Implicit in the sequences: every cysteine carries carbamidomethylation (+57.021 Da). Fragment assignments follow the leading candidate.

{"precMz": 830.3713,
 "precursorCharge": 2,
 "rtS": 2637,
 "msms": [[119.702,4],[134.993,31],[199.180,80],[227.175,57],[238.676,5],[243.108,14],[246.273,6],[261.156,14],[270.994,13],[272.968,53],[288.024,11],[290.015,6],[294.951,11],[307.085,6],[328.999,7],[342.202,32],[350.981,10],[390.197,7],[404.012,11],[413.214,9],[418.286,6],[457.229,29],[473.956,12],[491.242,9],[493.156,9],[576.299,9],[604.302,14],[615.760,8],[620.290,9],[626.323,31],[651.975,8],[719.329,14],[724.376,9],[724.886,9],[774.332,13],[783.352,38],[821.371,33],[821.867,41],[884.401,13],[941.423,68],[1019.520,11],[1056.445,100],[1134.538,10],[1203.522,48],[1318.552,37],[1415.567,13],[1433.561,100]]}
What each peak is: 261.156 [y3 +GGK], 390.197 [y4 +Q(+0.98)], 491.242 [y5 +T], 620.290 [y6 +E], 783.352 [y7 +Y], 884.401 [y8 +T], 941.423 [y9 +G], 1056.445 [y10 +D], 1203.522 [y11 +F], 1318.552 [y12 +D], 1433.561 [y13 +D], 227.175 [b2 +LL], 342.202 [b3 +D], 457.229 [b4 +D], 604.302 [b5 +F], 719.329 [b6 +D], 1415.567 [y13-H2O], 199.180 [a2], 576.299 [a5], 821.371 [precursor-H2O^2], 821.867 [precursor-NH3^2], 493.156 [int(DDFD)]
Hits:
#1 LLDDFDGTYETQ(+0.98)GGK: 99%
Modified residues: deamidation on Q12; Elemental formula: C72H106N16O29; Calculated mass: 1658.7312 Da; Share of listed intensity explained: 71%; Bonds covered: 11 of 14; Protein: Ephrin type-A receptor 1 (EPHA1, P21709); Residues: 773-787; Stretches of unproven order: G13-K15

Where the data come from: Organism(s): Homo sapiens. Digestion was done with trypsin. Tandem mass spectra were obtained by HCD.